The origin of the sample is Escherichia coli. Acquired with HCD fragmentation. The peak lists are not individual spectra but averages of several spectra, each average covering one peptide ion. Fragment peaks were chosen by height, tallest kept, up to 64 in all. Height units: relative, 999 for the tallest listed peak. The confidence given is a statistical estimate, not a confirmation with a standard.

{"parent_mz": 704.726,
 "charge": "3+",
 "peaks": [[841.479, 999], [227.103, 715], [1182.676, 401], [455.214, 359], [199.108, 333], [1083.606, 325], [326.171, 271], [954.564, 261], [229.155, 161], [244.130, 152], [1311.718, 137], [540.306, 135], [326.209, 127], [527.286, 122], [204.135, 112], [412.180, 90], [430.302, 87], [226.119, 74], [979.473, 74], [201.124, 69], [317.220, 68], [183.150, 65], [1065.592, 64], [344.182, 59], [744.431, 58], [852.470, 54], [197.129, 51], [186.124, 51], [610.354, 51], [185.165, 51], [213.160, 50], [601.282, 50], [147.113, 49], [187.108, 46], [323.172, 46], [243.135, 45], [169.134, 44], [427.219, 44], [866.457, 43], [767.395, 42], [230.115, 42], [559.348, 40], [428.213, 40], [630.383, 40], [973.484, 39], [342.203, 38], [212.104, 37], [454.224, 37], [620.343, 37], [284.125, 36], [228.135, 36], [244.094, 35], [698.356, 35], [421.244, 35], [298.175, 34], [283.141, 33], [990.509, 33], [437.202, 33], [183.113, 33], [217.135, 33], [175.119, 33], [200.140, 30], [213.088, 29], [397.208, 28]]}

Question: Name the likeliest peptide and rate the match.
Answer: TM[Oxidation]KLTIPEVELPNAELLGK, fairly high, 95%

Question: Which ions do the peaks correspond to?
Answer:
147.113	y1
204.135	y2
317.220	y3
430.302	y4
559.348	y5
630.383	y6
744.431	y7
841.479	y8
421.244	y8^2
954.564	y9
1083.606	y10
1182.676	y11
1311.718	y12
186.124	y2-H2O
187.108	y2-NH3
1065.592	y10-H2O
199.108	int. PE-CO
212.104	int. PN
227.103	int. PE
243.135	int. EL
283.141	int. PNA
326.171	int. PEV
342.203	int. VEL
412.180	int. PNAE
428.213	int. NAEL
454.224	int. ELPN
455.214	int. PEVE

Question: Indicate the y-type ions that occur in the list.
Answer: y1, y2, y3, y4, y5, y6, y7, y8, y9, y10, y11 and y12.

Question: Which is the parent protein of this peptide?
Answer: ATP-dependent RNA helicase DeaD (deaD, P0A9P6), residues 363 to 381.

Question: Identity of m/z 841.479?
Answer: The ion at m/z 841.479 is y8, corresponding to the last 8 residues (PNAELLGK), charge 1+.